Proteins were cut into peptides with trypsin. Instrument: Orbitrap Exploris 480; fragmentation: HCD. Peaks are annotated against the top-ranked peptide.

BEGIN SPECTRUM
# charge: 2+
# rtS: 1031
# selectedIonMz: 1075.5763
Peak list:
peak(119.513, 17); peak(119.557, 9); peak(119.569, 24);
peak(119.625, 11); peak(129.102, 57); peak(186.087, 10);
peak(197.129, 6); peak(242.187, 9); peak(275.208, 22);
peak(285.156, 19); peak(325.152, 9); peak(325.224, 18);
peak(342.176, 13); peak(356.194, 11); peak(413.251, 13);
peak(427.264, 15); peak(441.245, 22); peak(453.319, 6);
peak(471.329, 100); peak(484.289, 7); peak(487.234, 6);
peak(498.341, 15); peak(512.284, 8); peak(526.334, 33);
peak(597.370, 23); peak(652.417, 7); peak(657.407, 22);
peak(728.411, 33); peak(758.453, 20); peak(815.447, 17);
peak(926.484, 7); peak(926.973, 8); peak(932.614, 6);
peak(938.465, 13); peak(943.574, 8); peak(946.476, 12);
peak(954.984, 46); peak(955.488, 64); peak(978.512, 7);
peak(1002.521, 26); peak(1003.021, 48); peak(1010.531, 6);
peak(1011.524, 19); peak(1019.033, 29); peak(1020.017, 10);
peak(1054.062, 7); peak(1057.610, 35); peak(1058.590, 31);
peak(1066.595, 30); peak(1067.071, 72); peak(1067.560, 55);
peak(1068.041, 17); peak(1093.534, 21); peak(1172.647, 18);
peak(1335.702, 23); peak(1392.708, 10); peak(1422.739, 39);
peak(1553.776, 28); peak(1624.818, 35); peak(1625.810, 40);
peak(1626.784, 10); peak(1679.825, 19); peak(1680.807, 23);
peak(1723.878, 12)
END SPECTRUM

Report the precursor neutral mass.
Using (m/z − 1.00728) × 2, the mass is 2149.138 Da.

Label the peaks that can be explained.
275.208 [y2] | 471.329 [y4] | 657.407 [y5] | 758.453 [y6] | 943.574 [y8] | 1057.610 [y9] | 1172.647 [y10] | 1335.702 [y11] | 1422.739 [y12] | 1553.776 [y13] | 1624.818 [y14] | 1723.878 [y15] | 926.484 [y16^2] | 954.984 [y17^2] | 1019.033 [y18^2] | 242.187 [b2] | 427.264 [b4] | 526.334 [b5] | 597.370 [b6] | 728.411 [b7] | 815.447 [b8] | 978.512 [b9] | 1093.534 [b10] | 1392.708 [b13] | 1679.825 [b15] | 938.465 [b17^2] | 1002.521 [b18^2] | 129.102 [y1-H2O] | 453.319 [y4-H2O] | 946.476 [y17-NH3^2] | 1010.531 [y18-NH3^2] | 498.341 [a5] | 1067.071 [precursor-NH3^2] | 186.087 [GQ internal] | 197.129 [PV internal] | 285.156 [GQV internal] | 325.224 [PVK internal] | 356.194 [GQVA internal] | 413.251 [KGQV internal] | 955.488 [y17^2 13C] | 1003.021 [b18^2 13C] | 1625.810 [y14 13C]

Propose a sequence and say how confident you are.
#1 IKGQVAMSYDNGKTWPVKK | secure, 99%

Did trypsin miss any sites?
The peptide has 3, after K2, K13 and K18.

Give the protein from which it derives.
exo-alpha-sialidase (Amuc_0625, B2UPI5), residues 339 to 357.

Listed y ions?
y2, y4, y5, y6, y8, y9, y10, y11, y12, y13, y14, y15, y16, y17 and y18.